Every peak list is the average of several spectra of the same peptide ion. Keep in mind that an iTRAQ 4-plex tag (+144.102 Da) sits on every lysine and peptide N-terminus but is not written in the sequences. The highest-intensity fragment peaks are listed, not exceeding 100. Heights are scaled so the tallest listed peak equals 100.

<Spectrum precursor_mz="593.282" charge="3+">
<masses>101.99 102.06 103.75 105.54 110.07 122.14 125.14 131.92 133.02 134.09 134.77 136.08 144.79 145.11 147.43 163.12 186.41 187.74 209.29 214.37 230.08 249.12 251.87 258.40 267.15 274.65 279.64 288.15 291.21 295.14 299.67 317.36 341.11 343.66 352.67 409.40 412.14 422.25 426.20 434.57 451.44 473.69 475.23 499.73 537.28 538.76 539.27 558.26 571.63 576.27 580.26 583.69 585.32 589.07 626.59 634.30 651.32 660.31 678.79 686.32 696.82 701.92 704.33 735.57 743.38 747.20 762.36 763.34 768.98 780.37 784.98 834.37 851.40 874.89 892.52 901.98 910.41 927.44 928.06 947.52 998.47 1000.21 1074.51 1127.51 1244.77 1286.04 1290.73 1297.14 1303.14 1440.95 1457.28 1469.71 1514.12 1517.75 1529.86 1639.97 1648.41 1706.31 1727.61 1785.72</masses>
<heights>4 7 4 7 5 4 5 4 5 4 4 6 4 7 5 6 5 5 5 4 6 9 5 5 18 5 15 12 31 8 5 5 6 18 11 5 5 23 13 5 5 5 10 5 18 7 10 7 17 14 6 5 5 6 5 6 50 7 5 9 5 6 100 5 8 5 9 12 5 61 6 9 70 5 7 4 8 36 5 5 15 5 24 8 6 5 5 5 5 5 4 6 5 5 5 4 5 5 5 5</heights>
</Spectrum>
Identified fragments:
291.21: y1
422.25: y2
537.28: y3
651.32: y4
780.37: y5
927.44: y6
1074.51: y7
475.23: b3
576.27: b4
704.33: b5
851.40: b6
998.47: b7
1127.51: b8
634.30: y4-NH3
762.36: y5-H2O
763.34: y5-NH3
910.41: y6-NH3
558.26: b4-H2O
686.32: b5-H2O
834.37: b6-NH3
230.08: internal ND
267.15: internal FF-CO
295.14: internal FF
102.06: imm(E)
145.11: tag ion
Peptide matches: {"ESNTQFFENDMK": "99%"}
Modified residues: only the fixed ones; Calculated monoisotopic mass: 1776.8232 Da; Share of listed intensity explained: 56%; Bonds covered: 9 of 11; Protein: Rhoptry surface protein CERLI2 (CERLI2, Q8I1X7); Protein's organism: Plasmodium falciparum; Order not fixed by the main ion series: E1-N3

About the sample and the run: Taxon: Plasmodium falciparum. The spectra were recorded with HCD fragmentation.